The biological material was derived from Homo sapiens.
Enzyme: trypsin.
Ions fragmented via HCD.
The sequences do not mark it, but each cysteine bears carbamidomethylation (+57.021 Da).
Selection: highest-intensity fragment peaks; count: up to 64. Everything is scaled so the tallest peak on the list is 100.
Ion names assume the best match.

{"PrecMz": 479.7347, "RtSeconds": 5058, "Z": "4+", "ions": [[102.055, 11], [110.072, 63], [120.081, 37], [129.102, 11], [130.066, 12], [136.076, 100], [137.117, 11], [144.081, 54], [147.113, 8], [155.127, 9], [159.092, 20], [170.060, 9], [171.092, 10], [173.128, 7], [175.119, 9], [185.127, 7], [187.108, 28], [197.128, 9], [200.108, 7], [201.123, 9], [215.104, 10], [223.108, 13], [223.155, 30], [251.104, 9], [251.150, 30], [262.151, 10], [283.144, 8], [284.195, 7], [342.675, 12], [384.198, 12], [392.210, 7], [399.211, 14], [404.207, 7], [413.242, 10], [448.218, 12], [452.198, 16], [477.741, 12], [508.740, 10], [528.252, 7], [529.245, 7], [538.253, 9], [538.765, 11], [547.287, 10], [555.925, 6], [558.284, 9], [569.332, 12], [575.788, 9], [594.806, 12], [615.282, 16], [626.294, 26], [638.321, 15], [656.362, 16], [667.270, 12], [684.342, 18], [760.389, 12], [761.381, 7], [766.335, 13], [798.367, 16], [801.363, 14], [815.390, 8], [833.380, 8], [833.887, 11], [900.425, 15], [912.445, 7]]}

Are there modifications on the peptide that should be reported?
Yes, deamidation on N4.

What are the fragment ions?
y1 175.12
y2 262.15
y3 399.21
y3^2 200.11
y4 528.25
y5 615.28
y6 801.36
y7 900.43
y9^2 575.79
y9^3 384.20
y14^2 833.38
y14^3 555.93
b2 251.15
b6 667.27
b7 766.34
b8^2 452.20
b9^2 508.74
b10^2 558.28
a2 223.16
imm. E 102.06
imm. H 110.07
imm. W 159.09
y14^2 13C 833.89

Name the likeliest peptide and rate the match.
{"HLGN[Deamidated]DEVHIVWSEHSR": "99%"}

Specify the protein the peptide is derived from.
Ral GTPase-activating protein subunit alpha-2 (RALGAPA2, Q2PPJ7), residues 1739 to 1754.